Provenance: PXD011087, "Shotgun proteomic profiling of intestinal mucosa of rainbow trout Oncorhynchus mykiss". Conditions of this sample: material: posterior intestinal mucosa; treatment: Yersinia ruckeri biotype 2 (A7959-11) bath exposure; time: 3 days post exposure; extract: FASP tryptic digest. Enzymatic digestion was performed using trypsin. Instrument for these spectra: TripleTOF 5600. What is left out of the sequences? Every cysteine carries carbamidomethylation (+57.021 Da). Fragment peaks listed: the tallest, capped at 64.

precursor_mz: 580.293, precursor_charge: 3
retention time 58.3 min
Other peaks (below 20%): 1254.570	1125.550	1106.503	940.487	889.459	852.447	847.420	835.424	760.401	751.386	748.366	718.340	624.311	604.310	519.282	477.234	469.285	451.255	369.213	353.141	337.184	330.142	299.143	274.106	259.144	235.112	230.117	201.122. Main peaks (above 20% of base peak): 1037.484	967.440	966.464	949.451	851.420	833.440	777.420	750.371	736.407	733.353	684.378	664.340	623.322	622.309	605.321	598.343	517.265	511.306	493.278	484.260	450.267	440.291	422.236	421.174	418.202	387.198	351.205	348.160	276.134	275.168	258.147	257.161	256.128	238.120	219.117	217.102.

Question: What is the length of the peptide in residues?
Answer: The peptide is 16 residues long.

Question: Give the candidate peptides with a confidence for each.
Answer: LGPTVFSADTQEAFQK - 99%

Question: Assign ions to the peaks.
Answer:
y(2): 275.168
y(3): 422.236
y(4): 493.278
y(5): 622.309
y(6): 750.371
y(7): 851.420
y(8): 966.464
y(9): 1037.484
b(4): 369.213
y(2)-H2O: 257.161
y(2)-NH3: 258.147
y(5)-H2O: 604.310
y(6)-NH3: 733.353
y(10)-H2O: 1106.503
y(11)-NH3: 1254.570
b(4)-H2O: 351.205
b(5)-H2O: 450.267
b(7)-H2O: 684.378
internal GPT: 256.128

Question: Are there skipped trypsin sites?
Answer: Missed sites: 0.

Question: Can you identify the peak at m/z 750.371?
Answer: For m/z 750.371, the assignment is y(6): the last 6 residues (QEAFQK), charge 1+.

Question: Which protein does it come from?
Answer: Hemoglobin subunit beta (HBB4, C1BG67), residues 119 to 134.

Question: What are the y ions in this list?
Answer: y2, y3, y4, y5, y6, y7, y8 and y9.